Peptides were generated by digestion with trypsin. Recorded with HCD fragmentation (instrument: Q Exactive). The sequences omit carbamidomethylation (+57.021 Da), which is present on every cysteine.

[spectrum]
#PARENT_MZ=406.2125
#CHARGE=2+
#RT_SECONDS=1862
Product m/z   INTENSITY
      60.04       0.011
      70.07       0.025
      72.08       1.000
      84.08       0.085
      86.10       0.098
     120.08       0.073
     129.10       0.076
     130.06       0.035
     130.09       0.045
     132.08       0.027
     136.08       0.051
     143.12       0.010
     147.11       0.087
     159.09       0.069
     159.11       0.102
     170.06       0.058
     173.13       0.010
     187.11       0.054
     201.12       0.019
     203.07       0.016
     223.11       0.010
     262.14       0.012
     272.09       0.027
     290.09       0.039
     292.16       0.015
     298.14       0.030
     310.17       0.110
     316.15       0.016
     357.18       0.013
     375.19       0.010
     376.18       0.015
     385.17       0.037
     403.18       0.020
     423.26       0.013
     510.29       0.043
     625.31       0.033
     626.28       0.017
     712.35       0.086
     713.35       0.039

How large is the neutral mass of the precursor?
810.410 Da, i.e. (m/z − 1.00728) × 2.

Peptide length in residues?
The peptide is 7 residues long.

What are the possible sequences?
1. VSDSLYK, probability 99%

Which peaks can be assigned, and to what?
immonium S 60.04, immonium V 72.08, immonium K-17 84.08, immonium L/I 86.10, y1-18 129.10, y1-17 130.09, immonium Y 136.08, y1 147.11, a2 159.11, internal SL-28 173.13, b2 187.11, internal SL 201.12, internal SD 203.07, internal SDS-18 272.09, internal SDS 290.09, y2-18 292.16, internal DSL-18 298.14, y2 310.17, internal DSL 316.15, internal SDSL 403.18, y3 423.26, y4 510.29, y5 625.31, y6 712.35

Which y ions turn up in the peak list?
y1, y2, y3, y4, y5 and y6.

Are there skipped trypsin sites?
No.

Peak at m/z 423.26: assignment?
The m/z 423.26 peak is y3, meaning the last 3 residues (LYK), charge 1+.